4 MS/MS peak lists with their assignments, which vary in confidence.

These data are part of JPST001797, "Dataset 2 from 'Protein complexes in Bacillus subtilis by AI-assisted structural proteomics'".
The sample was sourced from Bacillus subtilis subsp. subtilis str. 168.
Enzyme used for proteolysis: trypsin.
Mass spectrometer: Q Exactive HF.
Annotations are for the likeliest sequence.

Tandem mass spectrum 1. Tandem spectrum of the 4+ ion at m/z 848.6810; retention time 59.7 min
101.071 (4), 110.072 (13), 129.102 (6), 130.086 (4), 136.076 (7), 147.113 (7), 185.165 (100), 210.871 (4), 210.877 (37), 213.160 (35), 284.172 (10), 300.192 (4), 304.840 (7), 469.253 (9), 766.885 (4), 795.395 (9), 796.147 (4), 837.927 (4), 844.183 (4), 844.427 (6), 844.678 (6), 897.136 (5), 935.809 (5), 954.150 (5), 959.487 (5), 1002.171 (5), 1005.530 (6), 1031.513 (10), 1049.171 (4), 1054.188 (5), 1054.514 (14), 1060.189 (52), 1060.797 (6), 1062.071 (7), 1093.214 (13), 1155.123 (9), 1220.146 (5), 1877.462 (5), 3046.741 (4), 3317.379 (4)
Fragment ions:
147.113: y1 +K
284.172: y2 +H
469.253: y4 +GQ
1005.530: y17 2+
1062.071: y18 2+ +I
1155.123: y20 2+ +SV
897.136: y23 3+ +NHE
1002.171: y26 3+ +EAD
1060.189: y28 3+ +SS
795.395: y28 4+
1093.214: y29 3+ +V
213.160: b2 +LV
300.192: b3 +S
129.102: y1-H2O
130.086: y1-NH3
185.165: a2
844.183: parent-NH3 4+
101.071: immonium Q
110.072: immonium H
136.076: immonium Y
844.427: parent-NH3 4+ iso1
844.678: parent-NH3 4+ iso2
Suggested sequence: LVSSEADNHESVIEQSLRPQNLAQYIGQHK picked at isotope +1 (85%)
Calculated monoisotopic mass: 3389.6964 Da | Residues the ladder does not order: E5-D7, N8-E10, S11-V12, E14-I26, G27-Q28

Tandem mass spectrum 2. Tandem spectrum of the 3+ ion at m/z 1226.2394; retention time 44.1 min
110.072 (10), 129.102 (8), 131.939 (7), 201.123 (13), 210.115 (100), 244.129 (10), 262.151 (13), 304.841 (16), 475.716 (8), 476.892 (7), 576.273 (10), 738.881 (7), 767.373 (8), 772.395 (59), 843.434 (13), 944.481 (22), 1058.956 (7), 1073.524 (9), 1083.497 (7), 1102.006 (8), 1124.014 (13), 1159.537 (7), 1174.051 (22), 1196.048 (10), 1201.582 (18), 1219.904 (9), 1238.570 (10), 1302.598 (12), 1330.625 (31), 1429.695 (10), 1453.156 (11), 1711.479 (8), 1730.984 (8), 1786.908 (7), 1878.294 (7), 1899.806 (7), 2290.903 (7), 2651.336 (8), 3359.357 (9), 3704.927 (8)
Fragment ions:
262.151: y2 +SR
576.273: y5 +GQE
772.395: y7 +PV
843.434: y8 +A
944.481: y9 +T
1073.524: y10 +E
1201.582: y11 +Q
1330.625: y12 +E
1429.695: y13 +V
1196.048: y21 2+
1159.537: y30 3+
201.123: b2 +IS
1238.570: b21 2+
1302.598: b22 2+ +Q
1453.156: b25 2+ +ETA
1058.956: b18-H2O 2+
244.129: internal-DK
110.072: immonium H
Suggested sequence: ISLDKDENEIEHHN[Deamidated]EENSLVEQETAPVGQESR (45%); else ISLDKDENEIEHHNEEN[Deamidated]SLVEQETAPVGQESR (40%)

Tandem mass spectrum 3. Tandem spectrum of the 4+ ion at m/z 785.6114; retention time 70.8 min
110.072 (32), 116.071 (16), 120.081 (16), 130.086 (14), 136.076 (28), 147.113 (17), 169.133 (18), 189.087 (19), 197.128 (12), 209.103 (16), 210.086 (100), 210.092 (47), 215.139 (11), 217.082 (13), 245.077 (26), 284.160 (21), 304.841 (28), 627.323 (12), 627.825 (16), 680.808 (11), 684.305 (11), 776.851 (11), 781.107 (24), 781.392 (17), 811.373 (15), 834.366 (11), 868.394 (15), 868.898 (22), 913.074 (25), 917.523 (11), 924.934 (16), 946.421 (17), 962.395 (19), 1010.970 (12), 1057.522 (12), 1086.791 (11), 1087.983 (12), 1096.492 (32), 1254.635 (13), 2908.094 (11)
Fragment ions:
684.305: y5
962.395: y7 +YD
811.373: y12 2+
868.394: y13 2+ +N
924.934: y14 2+ +L
1096.492: y18 2+
946.421: y23 3+
189.087: b2 +ST
834.366: b7
1087.983: y18-NH3 2+
284.160: b3-H2O
781.107: parent-NH3 4+
110.072: immonium H
120.081: immonium F
136.076: immonium Y
868.898: y13 2+ iso1
Suggested sequence: STLTC[+71.0371]QEIGDGNLNYVFHIYDQEHDR picked at isotope +1 (85%)

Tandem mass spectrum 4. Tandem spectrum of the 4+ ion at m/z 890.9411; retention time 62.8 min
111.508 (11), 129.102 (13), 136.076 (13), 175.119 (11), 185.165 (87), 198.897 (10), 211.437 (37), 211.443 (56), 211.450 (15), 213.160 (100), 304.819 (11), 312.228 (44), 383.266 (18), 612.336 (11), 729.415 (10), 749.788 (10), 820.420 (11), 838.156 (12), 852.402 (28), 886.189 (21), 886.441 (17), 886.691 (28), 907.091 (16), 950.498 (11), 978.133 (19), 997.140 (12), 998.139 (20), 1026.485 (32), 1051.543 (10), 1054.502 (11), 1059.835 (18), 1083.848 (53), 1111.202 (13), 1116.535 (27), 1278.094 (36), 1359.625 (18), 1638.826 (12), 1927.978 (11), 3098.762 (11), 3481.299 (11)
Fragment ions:
175.119: y1 +R
950.498: y8
1051.543: y9 +T
1638.826: y15
1278.094: y23 2+
852.402: y23 3+
1359.625: y24 2+ +Y
978.133: y26 3+ +TL
997.140: y27 3+ +G
1059.835: y29 3+ +TS
1116.535: y31 3+ +VA
213.160: b2 +IV
312.228: b3 +V
383.266: b4 +A
729.415: b8
185.165: a2
886.189: parent-H2O 4+
886.441: parent-NH3 4+
136.076: immonium Y
886.691: parent-NH3 4+ iso1
Suggested sequence: IVVATSGTLYPTSYHDTDSGSDKLTGYEVEVVR picked at isotope +1 (90%)
Calculated monoisotopic mass: 3558.7366 Da | Residues the ladder does not order: I1-V2, T5-S6, P11-D18, S19-L24, G26-V32